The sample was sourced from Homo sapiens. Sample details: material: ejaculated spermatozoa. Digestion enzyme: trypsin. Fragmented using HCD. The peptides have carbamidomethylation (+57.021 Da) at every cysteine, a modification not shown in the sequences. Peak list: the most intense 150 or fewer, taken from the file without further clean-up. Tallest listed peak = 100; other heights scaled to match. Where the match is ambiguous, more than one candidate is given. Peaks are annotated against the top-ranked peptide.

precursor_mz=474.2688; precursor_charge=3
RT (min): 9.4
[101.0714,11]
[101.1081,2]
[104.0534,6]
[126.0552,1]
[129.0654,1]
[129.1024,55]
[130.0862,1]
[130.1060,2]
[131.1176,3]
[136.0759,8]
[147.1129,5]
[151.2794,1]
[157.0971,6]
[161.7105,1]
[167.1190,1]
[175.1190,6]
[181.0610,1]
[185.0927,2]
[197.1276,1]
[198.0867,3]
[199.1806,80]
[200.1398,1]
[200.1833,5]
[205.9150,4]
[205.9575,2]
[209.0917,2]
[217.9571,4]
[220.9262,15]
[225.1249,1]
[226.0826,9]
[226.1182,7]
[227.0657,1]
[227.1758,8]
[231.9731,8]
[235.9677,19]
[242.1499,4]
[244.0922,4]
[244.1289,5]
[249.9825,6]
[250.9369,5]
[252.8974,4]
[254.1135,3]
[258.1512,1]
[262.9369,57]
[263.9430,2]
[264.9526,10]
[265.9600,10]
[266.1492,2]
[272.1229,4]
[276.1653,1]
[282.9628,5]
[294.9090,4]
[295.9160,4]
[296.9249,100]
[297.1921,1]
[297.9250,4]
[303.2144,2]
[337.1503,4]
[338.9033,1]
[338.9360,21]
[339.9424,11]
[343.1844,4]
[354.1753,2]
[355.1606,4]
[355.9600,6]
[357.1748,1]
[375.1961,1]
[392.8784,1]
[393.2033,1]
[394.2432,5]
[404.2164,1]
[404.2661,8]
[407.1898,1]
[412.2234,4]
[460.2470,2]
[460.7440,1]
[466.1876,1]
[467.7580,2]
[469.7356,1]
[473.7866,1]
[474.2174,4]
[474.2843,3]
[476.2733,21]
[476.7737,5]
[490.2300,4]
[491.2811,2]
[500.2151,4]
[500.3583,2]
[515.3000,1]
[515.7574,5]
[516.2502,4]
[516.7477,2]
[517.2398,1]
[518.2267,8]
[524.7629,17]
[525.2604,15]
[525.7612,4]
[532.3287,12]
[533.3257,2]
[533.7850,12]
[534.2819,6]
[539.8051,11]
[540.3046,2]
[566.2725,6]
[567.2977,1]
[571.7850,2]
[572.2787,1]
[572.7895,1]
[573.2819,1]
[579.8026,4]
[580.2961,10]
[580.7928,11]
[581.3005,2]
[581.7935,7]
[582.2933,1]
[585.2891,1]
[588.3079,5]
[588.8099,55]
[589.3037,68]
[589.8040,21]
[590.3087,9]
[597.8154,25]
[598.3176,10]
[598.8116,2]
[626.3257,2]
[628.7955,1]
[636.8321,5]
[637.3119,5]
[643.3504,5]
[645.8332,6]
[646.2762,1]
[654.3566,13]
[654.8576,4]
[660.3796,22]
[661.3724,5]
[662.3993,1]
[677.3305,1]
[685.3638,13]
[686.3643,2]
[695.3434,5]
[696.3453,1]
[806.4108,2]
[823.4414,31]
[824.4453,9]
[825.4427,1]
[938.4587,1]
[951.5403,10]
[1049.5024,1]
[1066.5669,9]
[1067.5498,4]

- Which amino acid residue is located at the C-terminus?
  Residue: lysine (K).

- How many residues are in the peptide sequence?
  The peptide has 11 residues.

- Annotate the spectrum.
  Imm-Q	101.0714
Imm-K	101.1081
y1-H2O	129.1024
y1-NH3	130.0862
y1-H2O iso1	130.1060
Imm-Y	136.0759
y1	147.1129
a2	199.1806
a2 iso1	200.1833
b2	227.1758
int(IQ)	242.1499
int(QD)	244.0922
int(DK)	244.1289
y4-NH3(2+)	258.1512
y2	303.2144
int(IQD)	357.1748
y3	404.2661
int(DKY)	407.1898
y6(2+)	412.2234
y7-NH3(2+)	467.7580
y7(2+)	476.2733
y7(2+) iso1	476.7737
y4-NH3	515.3000
y8(2+)	533.7850
y8(2+) iso1	534.2819
y9-H2O(2+)	588.8099
y9-NH3(2+)	589.3037
y9-NH3(2+) iso1	589.8040
y9-NH3(2+) iso2	590.3087
y9(2+)	597.8154
y9(2+) iso1	598.3176
y5-NH3	643.3504
y10(2+)	654.3566
y10(2+) iso1	654.8576
y5	660.3796
y6-NH3	806.4108
y6	823.4414
y6 iso1	824.4453
y6 iso2	825.4427
y7	951.5403
y8	1066.5669

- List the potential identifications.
  LIQDKYQQTRK [0.99]

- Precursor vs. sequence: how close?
  From the calculated m/z, 474.2684, an error of +0.8 ppm follows.